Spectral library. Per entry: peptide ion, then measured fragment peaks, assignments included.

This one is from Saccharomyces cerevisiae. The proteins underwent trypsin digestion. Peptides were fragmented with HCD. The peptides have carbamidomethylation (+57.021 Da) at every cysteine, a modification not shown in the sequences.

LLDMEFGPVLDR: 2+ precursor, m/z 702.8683
1301.65:0.05 1291.65:0.06 [y_11+] 1282.58:0.09 1178.56:0.58 [y_10+] 1128.60:0.47 1121.58:0.16
1119.51:0.12 1070.59:0.09 1067.58:0.09 1063.54:0.32 [y_9+] 1057.57:0.33 1034.54:0.08
1032.48:0.08 1024.52:0.06 986.55:0.21 970.53:0.09 932.49:0.41 [y_8+] 929.47:0.07
911.44:0.46 885.41:0.10 854.49:0.08 845.50:0.09 841.49:0.16 830.40:0.13
827.89:0.06 803.45:0.72 [y_7+] 798.35:0.39 780.34:0.07 771.35:0.14 770.45:0.09
759.36:0.08 746.43:0.14 726.41:0.06 700.41:0.06 692.32:0.06 669.31:0.22
656.38:0.55 [y_6+] 622.30:0.08 600.35:0.10 599.36:0.27 [y_5+] 587.33:0.07 582.28:0.13
561.29:0.09 544.28:0.27 489.21:0.11 [int. LDME] 457.25:0.10 447.19:0.06 435.21:0.20
403.23:0.10 [y_3+] 397.25:0.07 397.18:0.11 396.19:0.10 376.12:0.15 [int. DME] 371.20:0.06
349.15:0.27 346.15:0.10 342.21:0.52 [b_3+] 332.13:0.08 294.18:0.12 290.15:0.07 [y_2+]
286.14:0.10 278.12:0.37 261.09:0.12 250.12:0.67 247.08:0.12 244.17:0.16
243.14:0.08 242.15:0.06 240.10:0.08 233.09:0.12 229.12:0.13 228.14:0.17
227.18:0.38 [b_2+] 219.08:0.13 218.15:0.06 216.10:0.07 215.14:0.07 211.15:0.12
207.11:0.06 201.13:0.13 199.18:1.00 [a_2+] 197.13:0.10 185.17:0.06 185.13:0.07
184.07:0.06 183.15:0.16 175.12:0.29 [y_1+] 173.51:0.61 171.11:0.14 159.09:0.06
147.11:0.16 146.06:0.07 143.12:0.31 136.08:0.43 130.09:0.06 129.10:0.26
129.07:0.06 120.08:0.26 [immonium F] 104.05:0.07 [immonium M] 101.07:0.07
Confidence: confident, 99%

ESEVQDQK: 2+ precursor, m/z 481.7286
833.41:0.15 [y_7+] 746.37:0.27 [y_6+] 728.36:0.15 [y_6-H2O+] 719.36:0.22 711.34:0.04 648.33:0.09
646.33:0.03 617.33:0.61 [y_5+] 600.30:0.06 [y_5-NH3+] 582.29:0.04 573.26:0.03 [b_5+] 533.30:0.07
518.26:0.79 [y_4+] 501.23:0.68 [y_4-NH3+] 500.25:0.33 [y_4-H2O+] 484.21:0.12 475.27:0.03 472.74:0.18
472.24:0.12 471.22:0.04 [int. VQDQ] 466.20:0.03 454.20:0.05 444.21:0.03 [int. SEVQ] 427.19:0.10 [b_4-H2O+]
426.20:0.02 409.18:0.04 404.25:0.04 399.19:0.17 390.20:0.56 [y_3+] 381.18:0.14
376.20:0.09 373.18:0.11 [y_3-NH3+] 372.19:0.04 [y_3-H2O+] 372.15:0.10 [int. QDQ] 363.17:0.07 360.19:0.07
355.16:0.05 355.13:0.04 354.14:0.05 353.19:0.03 346.13:0.08 [b_3+] 343.16:0.07 [int. VQD]
339.17:0.07 337.15:0.03 328.12:0.44 [b_3-H2O+] 311.17:0.03 310.11:0.31 309.17:0.03 [y_5++]
300.12:0.07 294.18:0.06 282.11:0.09 276.16:0.03 275.17:0.52 [y_2+] 262.14:0.02
261.12:0.02 258.15:0.60 [y_2-NH3+] 257.16:0.25 [y_2-H2O+] 244.09:0.15 [int. QD] 243.14:0.04 240.14:0.14
239.15:0.04 234.15:0.08 229.12:0.05 [int. EV] 228.14:0.11 [int. VQ] 227.07:0.06 226.08:0.05
225.13:0.03 218.15:0.04 217.08:0.20 [b_2+] 216.10:0.03 [int. QD-CO] 215.14:0.32 211.11:0.09 [int. EV-H2O]
201.13:0.06 [int. EV-CO] 199.07:0.50 [b_2-H2O+] 198.09:0.03 197.13:0.22 189.09:0.28 [a_2+] 187.15:0.02
187.07:0.03 183.11:0.34 181.06:0.17 175.12:0.04 173.51:0.08 171.08:0.43
154.05:0.06 153.07:0.05 147.11:0.41 [y_1+] 144.07:0.03 130.09:0.17 [y_1-NH3+] 130.05:0.12
129.10:0.47 [y_1-H2O+] 129.07:0.07 126.06:0.23 120.08:0.05 102.06:1.00 [a_1+] 101.07:0.15 [immonium Q]
101.06:0.02 86.10:0.11 84.08:0.24 [immonium K-NH3] 84.04:0.43 [immonium E-H2O]
Confidence: confident, 99%

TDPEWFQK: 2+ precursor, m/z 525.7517
953.48:0.07 839.44:0.17 834.42:0.49 [y_6+] 823.48:0.31 818.45:0.09 778.42:0.36
775.44:0.22 757.32:0.09 756.32:0.06 747.39:0.09 746.39:0.06 740.37:0.41
737.37:0.20 [y_5+] 721.40:0.08 710.40:0.21 691.38:0.06 688.32:0.07 [int. PEWFQ] 676.37:0.25
611.33:0.14 608.32:0.30 [y_4+] 603.37:0.10 602.37:0.09 593.30:0.29 592.32:0.16
574.34:0.11 560.26:0.08 [int. PEWF] 558.33:0.11 529.30:0.16 503.30:0.14 496.30:0.09
493.25:0.10 480.22:0.23 422.24:0.17 [y_3+] 417.71:0.81 [y_6++] 416.22:0.08 415.24:0.13
413.19:0.20 [int. PEW] 409.73:0.18 409.18:0.10 404.23:0.08 345.18:0.07 341.22:0.06
333.19:0.10 313.19:0.17 294.15:0.22 286.18:0.06 275.17:0.10 [y_2+] 274.12:0.22
268.17:0.12 258.15:0.11 [y_2-NH3+] 251.10:0.07 246.13:0.35 235.11:0.12 234.15:0.08
230.15:0.07 228.14:0.18 227.10:0.24 226.12:0.06 219.15:0.08 217.08:0.39 [b_2+]
214.12:0.83 207.11:0.12 204.14:0.06 201.13:0.11 200.14:0.43 199.11:0.18
197.09:0.17 189.09:0.44 [a_2+] 187.09:0.15 186.13:0.20 185.13:0.06 175.12:0.17
173.51:0.20 173.06:0.07 171.08:0.41 169.10:0.10 159.11:0.07 159.09:0.18 [immonium W]
157.13:0.07 147.46:0.07 147.11:0.31 [y_1+] 145.10:0.11 143.12:0.06 136.08:0.21
132.08:0.10 130.09:0.17 [y_1-NH3+] 130.07:0.14 129.10:0.50 [y_1-H2O+] 129.07:0.23 120.08:0.45 [immonium F]
115.09:0.08 115.05:0.07 110.07:0.11 102.06:0.06 [immonium E] 101.07:0.19 [immonium Q] 88.04:0.07 [immonium D]
87.06:0.06 86.10:1.00 84.08:0.34 [immonium K-NH3] 84.04:0.18 [immonium E-H2O]
Confidence: confident, 99%

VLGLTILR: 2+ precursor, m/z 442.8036
785.53:0.20 [y_7+] 696.39:0.02 672.45:1.00 [y_6+] 672.39:0.03 671.38:0.04 655.42:0.01 [y_6-NH3+]
654.43:0.03 [y_6-H2O+] 628.42:0.01 615.42:0.06 [y_5+] 574.33:0.01 549.32:0.02 502.34:0.18 [y_4+]
445.28:0.02 411.14:0.01 401.29:0.03 [y_3+] 385.25:0.02 [int. LGLT] 384.26:0.02 [y_3-NH3+] 367.24:0.03
357.25:0.02 355.27:0.01 336.19:0.05 288.21:0.03 [y_2+] 272.16:0.03 [int. GLT] 271.18:0.03 [y_2-NH3+]
270.18:0.08 [b_3+] 254.15:0.02 [int. GLT-H2O] 227.10:0.02 215.14:0.01 [int. LT] 213.16:0.15 [b_2+] 199.18:0.01
187.15:0.01 [int. LT-CO] 185.17:0.59 [a_2+] 175.12:0.09 [y_1+] 173.51:0.12 173.50:0.02 171.11:0.03 [int. LG]
161.08:0.01 147.11:0.03 143.12:0.03 [int. LG-CO] 136.08:0.03 130.09:0.02 129.10:0.04
120.08:0.10 113.07:0.03 110.07:0.02 89.06:0.02 86.10:0.56 [immonium L/I] 84.08:0.03
84.04:0.01
Confidence: confident, 99%